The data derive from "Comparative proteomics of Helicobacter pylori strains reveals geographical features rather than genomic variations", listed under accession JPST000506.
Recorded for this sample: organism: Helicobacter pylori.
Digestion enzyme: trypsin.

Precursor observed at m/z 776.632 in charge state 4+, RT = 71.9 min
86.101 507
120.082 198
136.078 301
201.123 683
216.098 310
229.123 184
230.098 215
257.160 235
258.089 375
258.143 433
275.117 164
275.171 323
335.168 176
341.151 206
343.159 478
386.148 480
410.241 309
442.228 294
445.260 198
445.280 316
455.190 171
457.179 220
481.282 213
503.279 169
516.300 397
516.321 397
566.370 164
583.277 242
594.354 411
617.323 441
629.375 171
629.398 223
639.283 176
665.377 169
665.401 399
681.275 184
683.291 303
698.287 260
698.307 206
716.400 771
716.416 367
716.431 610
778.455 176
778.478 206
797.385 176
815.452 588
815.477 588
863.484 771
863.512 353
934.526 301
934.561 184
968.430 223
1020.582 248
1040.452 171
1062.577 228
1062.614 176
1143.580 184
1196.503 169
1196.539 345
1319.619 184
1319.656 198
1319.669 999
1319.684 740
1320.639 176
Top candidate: DLNPNELEDVGLISAGFPC[Carbamidomethyl]QAFSIAGLQK
Estimated probability: 90%
Close rivals: n/a
PTMs: carbamidomethylation on C19; Elemental formula: C137H215N35O45S; Calculated monoisotopic mass: 3102.5332 Da; Share of listed intensity explained: 36%; Cleavages seen: 13 of 28; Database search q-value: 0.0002
Assignments:
120.082 immonium F
201.123 a2
216.098 int. SAG
257.160 y2-H2O
258.143 y2-NH3
275.171 y2
343.159 b3
386.148 int. PC[Carbamidomethyl]Q
445.280 y4
455.190 int. NPNE
516.321 y5
629.398 y6
683.291 b6
716.431 y7
863.512 y8
934.526 y9
1040.452 b9
1062.577 y10
1196.539 b11
1319.684 y12
Probably co-isolated: APLAQIAINAGYDGGVVVNEVQK/3 at m/z 776.07, with y4 503.279, y5 617.323, b7 665.401, b8 778.478, b11 1020.582